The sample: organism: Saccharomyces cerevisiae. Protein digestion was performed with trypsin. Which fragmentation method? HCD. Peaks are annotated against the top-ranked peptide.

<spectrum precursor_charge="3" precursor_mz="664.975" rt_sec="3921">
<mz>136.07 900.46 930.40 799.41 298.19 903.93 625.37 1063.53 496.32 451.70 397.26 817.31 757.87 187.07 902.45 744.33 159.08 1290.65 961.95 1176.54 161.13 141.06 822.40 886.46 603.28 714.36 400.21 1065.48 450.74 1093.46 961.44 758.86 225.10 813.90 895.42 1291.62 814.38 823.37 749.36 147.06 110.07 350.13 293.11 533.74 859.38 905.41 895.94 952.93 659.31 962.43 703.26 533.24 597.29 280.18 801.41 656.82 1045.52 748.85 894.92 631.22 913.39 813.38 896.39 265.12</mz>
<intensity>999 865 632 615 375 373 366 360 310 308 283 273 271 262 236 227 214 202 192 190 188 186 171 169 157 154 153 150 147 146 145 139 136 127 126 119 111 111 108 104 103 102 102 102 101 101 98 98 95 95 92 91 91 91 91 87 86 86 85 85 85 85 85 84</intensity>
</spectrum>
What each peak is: none made
Suggested sequence: no confident match
Observed mass: 1991.903 Da